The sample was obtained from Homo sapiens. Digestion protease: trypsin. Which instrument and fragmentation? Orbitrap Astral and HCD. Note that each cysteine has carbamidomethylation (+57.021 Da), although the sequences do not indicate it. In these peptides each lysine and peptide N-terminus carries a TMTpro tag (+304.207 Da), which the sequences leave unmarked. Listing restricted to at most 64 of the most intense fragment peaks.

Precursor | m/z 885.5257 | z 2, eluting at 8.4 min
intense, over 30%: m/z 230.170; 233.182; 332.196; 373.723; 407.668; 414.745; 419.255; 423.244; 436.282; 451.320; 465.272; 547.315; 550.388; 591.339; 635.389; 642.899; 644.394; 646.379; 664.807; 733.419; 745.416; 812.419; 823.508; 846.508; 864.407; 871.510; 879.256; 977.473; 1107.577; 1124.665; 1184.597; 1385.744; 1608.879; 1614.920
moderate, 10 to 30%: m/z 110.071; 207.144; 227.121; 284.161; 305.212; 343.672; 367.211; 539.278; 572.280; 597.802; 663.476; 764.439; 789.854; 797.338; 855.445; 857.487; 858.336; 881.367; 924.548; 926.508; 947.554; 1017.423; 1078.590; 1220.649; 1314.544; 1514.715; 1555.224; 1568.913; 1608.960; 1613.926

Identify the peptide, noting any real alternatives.
1) NQVSLTCLVK (very high)

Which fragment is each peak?
305.212 intact tag
419.255 b1
451.320 y1
547.315 b2
550.388 y2
646.379 b3
663.476 y3
733.419 b4
823.508 y4
846.508 b5
924.548 y5
947.554 b6
1107.577 b7
1124.665 y7
1220.649 b8